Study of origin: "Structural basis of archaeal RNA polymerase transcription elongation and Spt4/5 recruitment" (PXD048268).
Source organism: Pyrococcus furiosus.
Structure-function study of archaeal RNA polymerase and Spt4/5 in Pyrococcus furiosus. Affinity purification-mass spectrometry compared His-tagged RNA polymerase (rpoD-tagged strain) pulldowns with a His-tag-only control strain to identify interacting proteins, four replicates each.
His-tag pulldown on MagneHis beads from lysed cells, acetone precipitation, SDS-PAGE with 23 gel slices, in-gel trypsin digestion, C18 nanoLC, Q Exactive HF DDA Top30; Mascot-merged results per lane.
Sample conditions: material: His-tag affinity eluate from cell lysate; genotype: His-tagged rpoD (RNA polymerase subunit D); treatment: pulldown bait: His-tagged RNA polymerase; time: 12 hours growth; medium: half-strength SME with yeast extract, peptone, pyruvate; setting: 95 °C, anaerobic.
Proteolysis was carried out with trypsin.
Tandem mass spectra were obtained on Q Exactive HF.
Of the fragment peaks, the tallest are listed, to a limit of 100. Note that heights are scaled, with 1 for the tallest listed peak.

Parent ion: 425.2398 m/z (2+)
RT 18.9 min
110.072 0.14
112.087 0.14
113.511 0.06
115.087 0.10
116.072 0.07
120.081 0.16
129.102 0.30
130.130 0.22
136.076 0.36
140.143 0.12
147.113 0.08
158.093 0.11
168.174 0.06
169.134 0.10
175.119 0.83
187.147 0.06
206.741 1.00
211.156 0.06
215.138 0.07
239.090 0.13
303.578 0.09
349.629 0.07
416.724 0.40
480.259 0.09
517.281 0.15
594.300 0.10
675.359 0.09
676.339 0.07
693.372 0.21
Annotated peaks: R-17 immonium 112.087 | F immonium 120.081 | y1-17 158.093 | y1 175.119 | precursor-17^2 416.724 | y4 480.259 | b4 517.281 | y5 594.300 | b6 675.359 | y6-17 676.339 | y6 693.372
Hits: {"RVNFSAR": 0.99}
Formula: C36H60N14O10
Calculated mass: 848.4617 Da
Mass error: +4.0 ppm
Bond coverage: 5 of 6
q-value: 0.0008
Stretches of unproven order: S5-A6